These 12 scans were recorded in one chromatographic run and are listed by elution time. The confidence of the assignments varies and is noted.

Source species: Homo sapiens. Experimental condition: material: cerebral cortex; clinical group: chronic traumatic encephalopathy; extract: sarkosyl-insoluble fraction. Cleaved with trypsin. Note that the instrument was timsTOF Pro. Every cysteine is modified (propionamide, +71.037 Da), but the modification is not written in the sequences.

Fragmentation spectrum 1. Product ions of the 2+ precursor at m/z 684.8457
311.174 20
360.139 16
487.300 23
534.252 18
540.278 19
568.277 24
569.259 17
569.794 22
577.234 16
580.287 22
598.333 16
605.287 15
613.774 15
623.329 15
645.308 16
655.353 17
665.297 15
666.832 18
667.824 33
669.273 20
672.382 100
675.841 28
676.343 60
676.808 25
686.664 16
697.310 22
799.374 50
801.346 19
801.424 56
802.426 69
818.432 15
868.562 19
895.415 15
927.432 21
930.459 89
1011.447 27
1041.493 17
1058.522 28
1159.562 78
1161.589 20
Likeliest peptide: no reliable match

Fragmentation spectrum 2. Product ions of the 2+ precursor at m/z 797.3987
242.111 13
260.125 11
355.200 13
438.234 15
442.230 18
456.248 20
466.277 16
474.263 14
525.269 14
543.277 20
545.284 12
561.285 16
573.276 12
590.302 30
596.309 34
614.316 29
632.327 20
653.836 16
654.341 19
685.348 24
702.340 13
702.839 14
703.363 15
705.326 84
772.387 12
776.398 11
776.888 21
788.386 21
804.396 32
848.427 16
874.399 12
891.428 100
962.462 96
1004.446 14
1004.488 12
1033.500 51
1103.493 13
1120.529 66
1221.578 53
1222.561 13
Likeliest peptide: TASLTSAASVDGNR[+0.9840]SR - tentative, 60%; alternatively TASLTSAASVDGNRSR[+0.9840] - speculative, 30%
Positional isomers that this scan does not fully resolve.
Organism: Homo sapiens
What each peak is (first sequence): 590.302: y5; 705.326: y6; 804.396: y7; 891.428: y8; 962.462: y9; 1033.500: y10; 1120.529: y11; 1221.578: y12; 260.125: b3; 474.263: b5; 561.285: b6; 632.327: b7; 703.363: b8; 1004.488: b11; 573.276: y5-NH3; 874.399: y8-NH3; 1103.493: y11-NH3; 702.340: y14-H2O(2+); 702.839: y14-NH3(2+); 242.111: b3-H2O; 355.200: b4-H2O; 456.248: b5-H2O; 543.277: b6-H2O; 614.316: b7-H2O; 685.348: b8-H2O; 772.387: b9-H2O; 788.386: precursor-H2O(2+)

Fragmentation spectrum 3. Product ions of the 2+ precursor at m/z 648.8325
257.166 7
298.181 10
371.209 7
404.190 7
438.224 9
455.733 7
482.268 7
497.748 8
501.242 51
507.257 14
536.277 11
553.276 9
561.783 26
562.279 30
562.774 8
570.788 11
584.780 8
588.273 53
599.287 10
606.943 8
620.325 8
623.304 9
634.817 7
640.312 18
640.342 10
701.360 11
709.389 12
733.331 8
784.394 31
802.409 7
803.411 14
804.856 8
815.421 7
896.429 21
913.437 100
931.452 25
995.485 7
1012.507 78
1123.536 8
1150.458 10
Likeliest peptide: no reliable match

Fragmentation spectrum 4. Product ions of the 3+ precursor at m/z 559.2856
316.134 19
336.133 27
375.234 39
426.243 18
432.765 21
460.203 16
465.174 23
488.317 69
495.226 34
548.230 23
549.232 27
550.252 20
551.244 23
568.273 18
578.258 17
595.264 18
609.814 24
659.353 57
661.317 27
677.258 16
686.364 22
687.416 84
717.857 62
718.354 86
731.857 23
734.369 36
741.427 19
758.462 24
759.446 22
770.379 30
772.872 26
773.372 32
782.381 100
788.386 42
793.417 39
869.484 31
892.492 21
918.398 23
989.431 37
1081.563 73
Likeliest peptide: LES[-18.0106]EHPDQAQAILSR - speculative, 15%; alternatively LE[-18.0106]SEHPDQAQAILSR - speculative, 10%; alternatively LESE[-18.0106]HPDQAQAILSR - speculative, 10%; alternatively none of these - fair, 65%
Positional isomers that this scan does not fully resolve.
What each peak is (first sequence): 375.234: y3; 488.317: y4; 687.416: y6; 758.462: y7; 578.258: b5; 918.398: b8; 989.431: b9; 495.226: b9(2+); 741.427: y7-NH3; 869.484: y8-NH3; 1081.563: y10-NH3; 609.814: y11-NH3(2+); 772.872: y14-H2O(2+); 773.372: y14-NH3(2+); 550.252: b10-H2O(2+); 336.133: S[-18.0106]EH internal; 465.174: ES[-18.0106]EH internal

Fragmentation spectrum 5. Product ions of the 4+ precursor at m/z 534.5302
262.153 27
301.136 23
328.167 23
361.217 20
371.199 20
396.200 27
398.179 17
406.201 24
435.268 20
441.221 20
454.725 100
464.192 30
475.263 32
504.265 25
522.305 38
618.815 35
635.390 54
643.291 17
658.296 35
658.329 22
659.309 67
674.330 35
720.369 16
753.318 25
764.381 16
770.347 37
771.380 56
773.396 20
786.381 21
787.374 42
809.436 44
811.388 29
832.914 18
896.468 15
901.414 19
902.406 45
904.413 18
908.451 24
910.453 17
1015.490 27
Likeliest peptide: IPPYHYIHVLDQN[-17.0265]SNVSR - speculative, 35%; alternatively none of these - fair, 65%
What each peak is: 262.153: y2; 361.217: y3; 475.263: y4; 659.309: y6; 787.374: y7; 902.406: y8; 1015.490: y9; 764.381: y13(2+); 832.914: y14(2+); 771.380: b6; 770.347: y7-NH3; 674.330: y12-NH3(2+); 464.192: YHY internal; 658.296: PPYHY internal; 811.388: PYHYIH internal

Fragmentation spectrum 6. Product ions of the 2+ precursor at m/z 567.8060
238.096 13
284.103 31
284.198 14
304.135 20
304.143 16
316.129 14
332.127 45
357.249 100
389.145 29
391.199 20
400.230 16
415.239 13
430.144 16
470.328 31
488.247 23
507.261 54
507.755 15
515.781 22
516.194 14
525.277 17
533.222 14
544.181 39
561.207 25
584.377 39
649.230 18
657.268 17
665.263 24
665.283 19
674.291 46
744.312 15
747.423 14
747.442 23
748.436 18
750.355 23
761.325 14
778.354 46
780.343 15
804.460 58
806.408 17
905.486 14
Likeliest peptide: S[-18.0106]NFGYNIPLK - good, 85%; alternatively none of these - speculative, 15%
Formula: C54H79N13O14
Mass error: +9.2 ppm
Organism: Homo sapiens
What each peak is: 357.249: y3; 470.328: y4; 584.377: y5; 747.442: y6; 804.460: y7; 665.263: b6; 778.354: b7; 533.222: b5-H2O; 761.325: b7-NH3; 750.355: a7; 391.199: YNI internal; 488.247: YNIP internal

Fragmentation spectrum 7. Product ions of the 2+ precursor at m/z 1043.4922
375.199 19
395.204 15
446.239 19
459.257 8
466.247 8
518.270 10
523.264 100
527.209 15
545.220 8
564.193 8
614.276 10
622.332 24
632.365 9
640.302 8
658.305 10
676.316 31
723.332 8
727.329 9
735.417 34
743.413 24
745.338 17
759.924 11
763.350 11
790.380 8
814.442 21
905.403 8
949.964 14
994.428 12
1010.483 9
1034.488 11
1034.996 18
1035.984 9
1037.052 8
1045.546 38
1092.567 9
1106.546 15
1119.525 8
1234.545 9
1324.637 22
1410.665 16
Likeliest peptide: TSEGSTLSGCDIELVGAGYR - good, 90%
Formula: C86H140N24O34S
Mass error: +0.7 ppm
Organism: Homo sapiens
What each peak is: 395.204: y3; 466.247: y4; 523.264: y5; 622.332: y6; 735.417: y7; 1092.567: y10; 1410.665: y13; 676.316: b7; 763.350: b8; 994.428: b10; 545.220: b6-H2O; 658.305: b7-H2O; 745.338: b8-H2O; 1034.488: precursor-H2O(2+); 1034.996: precursor-H2O(2+) iso1

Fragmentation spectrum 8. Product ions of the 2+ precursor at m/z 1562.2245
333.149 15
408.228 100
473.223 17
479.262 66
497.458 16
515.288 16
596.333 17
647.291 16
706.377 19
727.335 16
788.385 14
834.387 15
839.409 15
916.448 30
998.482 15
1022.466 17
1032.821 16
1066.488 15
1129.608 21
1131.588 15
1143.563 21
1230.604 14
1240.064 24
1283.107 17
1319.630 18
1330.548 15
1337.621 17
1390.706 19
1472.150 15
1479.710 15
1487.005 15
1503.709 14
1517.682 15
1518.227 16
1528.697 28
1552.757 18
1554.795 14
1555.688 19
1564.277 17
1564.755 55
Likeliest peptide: STALAAVCQVIGMYDYTAQNDDELAFNK with an M+1 precursor - tentative, 40%; alternatively STALAAVCQ[+0.9840]VIGMYDYTAQNDDELAFNK - speculative, 10%; alternatively STALAAVCQVIGMYDYTAQN[+0.9840]DDELAFNK - speculative, 10%; alternatively none of these - tentative, 40%
Either deamidation, or the instrument picked a heavier isotope.
What each peak is (first sequence): 408.228: y3; 479.262: y4; 1528.697: y13; 1518.227: y27(2+); 515.288: b6; 788.385: b8; 916.448: b9; 1479.710: b14; 596.333: b7-H2O; 998.482: b10-NH3

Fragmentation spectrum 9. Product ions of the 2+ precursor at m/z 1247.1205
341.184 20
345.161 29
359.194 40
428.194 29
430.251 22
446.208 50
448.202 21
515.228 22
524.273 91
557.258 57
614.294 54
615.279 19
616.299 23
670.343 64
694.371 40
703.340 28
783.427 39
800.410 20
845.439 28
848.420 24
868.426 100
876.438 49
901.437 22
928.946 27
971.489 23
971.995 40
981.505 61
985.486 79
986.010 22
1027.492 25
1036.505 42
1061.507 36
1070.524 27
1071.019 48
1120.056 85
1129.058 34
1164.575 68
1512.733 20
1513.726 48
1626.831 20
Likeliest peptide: ADQELLLYSHDNIICGITSVAF - good, 90%
Formula: C111H173N27O36S
Mass error: +0.3 ppm
Organism: Homo sapiens
What each peak is: 524.273: y5; 694.371: y7; 868.426: y8; 981.505: y9; 557.258: b5; 670.343: b6; 783.427: b7; 1512.733: b13; 928.946: b16(2+); 985.486: b17(2+); 1129.058: b20(2+); 1164.575: b21(2+); 1027.492: b18-NH3(2+); 1070.524: b19-H2O(2+); 1071.019: b19-NH3(2+); 1120.056: b20-H2O(2+); 345.161: ICG internal; 359.194: GITS internal; 446.208: CGIT internal

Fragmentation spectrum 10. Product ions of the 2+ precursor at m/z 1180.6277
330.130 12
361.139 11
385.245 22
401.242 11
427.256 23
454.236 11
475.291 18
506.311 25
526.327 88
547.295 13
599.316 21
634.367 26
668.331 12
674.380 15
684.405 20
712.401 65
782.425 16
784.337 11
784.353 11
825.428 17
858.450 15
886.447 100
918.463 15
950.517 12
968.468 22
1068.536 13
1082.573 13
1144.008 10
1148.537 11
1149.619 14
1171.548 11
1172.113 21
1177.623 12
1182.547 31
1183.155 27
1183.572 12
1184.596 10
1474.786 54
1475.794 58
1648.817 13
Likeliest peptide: LIAEVWCPVTDLDSIQFALR - good, 90%
Formula: C108H170N26O31S
Mass error: +6.9 ppm
Organism: Homo sapiens
What each peak is: 506.311: y4; 634.367: y5; 1177.623: y10; 1474.786: y13; 1648.817: y14; 427.256: b4; 526.327: b5; 712.401: b6; 886.447: b7; 1082.573: b9; 684.405: a6; 858.450: a7; 1172.113: precursor-NH3(2+); 1475.794: y13 iso1

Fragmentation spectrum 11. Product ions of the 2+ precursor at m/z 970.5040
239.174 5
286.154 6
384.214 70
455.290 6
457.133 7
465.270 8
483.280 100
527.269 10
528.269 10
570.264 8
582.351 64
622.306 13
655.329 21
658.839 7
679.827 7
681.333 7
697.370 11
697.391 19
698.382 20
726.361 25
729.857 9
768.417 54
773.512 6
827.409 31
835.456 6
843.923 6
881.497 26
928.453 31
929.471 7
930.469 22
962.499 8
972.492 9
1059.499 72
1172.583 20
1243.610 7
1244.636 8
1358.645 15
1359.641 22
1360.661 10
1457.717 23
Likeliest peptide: [+27.9949]-IIEVVDAIMTTAQSHQR - good, 90%
Formula: C82H138N24O28S
Mass error: +5.2 ppm
Organism: Homo sapiens
What each peak is: 527.269: y4; 655.329: y5; 726.361: y6; 827.409: y7; 928.453: y8; 1059.499: y9; 1172.583: y10; 1243.610: y11; 622.306: y11(2+); 1358.645: y12; 679.827: y12(2+); 1457.717: y13; 384.214: b3; 483.280: b4; 582.351: b5; 697.370: b6; 768.417: b7; 881.497: b8; 286.154: y2-NH3; 465.270: b4-H2O; 1359.641: y12 iso1

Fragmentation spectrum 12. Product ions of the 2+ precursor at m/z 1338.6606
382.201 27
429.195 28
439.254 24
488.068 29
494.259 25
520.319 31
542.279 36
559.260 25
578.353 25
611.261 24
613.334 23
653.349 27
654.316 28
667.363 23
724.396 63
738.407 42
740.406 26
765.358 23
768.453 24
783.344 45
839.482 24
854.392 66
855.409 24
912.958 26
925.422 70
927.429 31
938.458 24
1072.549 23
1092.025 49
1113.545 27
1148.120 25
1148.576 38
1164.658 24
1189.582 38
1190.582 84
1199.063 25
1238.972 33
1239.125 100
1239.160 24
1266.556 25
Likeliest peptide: VLYDYEAADSSELALLADELITVY - tentative, 60%; alternatively none of these - tentative, 40%
What each peak is: 382.201: y3; 654.316: b5; 783.344: b6; 854.392: b7; 925.422: b8; 765.358: b6-H2O